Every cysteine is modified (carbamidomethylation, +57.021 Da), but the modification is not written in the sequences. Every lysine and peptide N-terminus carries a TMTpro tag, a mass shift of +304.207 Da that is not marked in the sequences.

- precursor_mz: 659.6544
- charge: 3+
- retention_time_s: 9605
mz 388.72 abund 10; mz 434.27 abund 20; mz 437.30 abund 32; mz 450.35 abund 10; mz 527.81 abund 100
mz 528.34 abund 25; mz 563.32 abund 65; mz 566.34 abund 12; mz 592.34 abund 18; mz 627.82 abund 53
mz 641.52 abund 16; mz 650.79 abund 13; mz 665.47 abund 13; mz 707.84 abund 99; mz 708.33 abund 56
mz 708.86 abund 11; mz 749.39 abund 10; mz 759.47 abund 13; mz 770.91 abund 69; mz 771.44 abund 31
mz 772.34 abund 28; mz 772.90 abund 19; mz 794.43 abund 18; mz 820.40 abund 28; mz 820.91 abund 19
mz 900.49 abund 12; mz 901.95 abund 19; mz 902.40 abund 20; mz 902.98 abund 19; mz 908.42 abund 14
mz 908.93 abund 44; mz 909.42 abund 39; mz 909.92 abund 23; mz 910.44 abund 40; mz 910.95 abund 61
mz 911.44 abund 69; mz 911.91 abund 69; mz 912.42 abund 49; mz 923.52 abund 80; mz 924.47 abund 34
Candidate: EEGRYDEEVEVYR (firm, 99%)
Chemical formula: C79[13C]7H130N20[15N]2O31
Theoretical neutral mass: 1975.9448 Da
Mass error: -1.7 ppm
From protein: Transmembrane protein 201 (TMEM201, Q5SNT2)
Protein positions: 142-154
Assigned peaks: {"437.30": "y3", "566.34": "y4", "665.47": "y5", "794.43": "y6", "923.52": "y7", "707.84": "y11^2+", "434.27": "b1", "563.32": "b2", "527.81": "b6^2+", "770.91": "b10^2+", "820.40": "b11^2+", "902.40": "b12^2+", "759.47": "b4-17", "388.72": "b4^2+ or y6-18^2+", "924.47": "y7 M+1"}

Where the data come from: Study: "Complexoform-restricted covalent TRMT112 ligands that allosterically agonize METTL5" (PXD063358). The sample was prepared from Homo sapiens. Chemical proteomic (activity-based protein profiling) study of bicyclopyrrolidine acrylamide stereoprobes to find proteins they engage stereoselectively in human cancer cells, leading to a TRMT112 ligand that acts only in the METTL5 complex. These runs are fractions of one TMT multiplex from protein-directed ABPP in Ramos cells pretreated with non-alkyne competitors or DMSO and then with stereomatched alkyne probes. Experimental condition: strain: Ramos; material: cells; extract: streptavidin enrichment of probe-labelled proteins (protein-directed ABPP); method: TMT multiplex, MS3, Orbitrap; multiplexed conditions: DMSO or competitors FWG-1A, FWG-1B, FWG-2A, FWG-2B (50 µM, 3 h) followed by alkyne probes FWG-3A, FWG-3B, FWG-4A, FWG-4B (10 µM, 1 h); fraction: 02. Proteins were digested with trypsin. The data were collected using CID fragmentation. Fragments were measured at unit resolution, so match them within 0.5 m/z.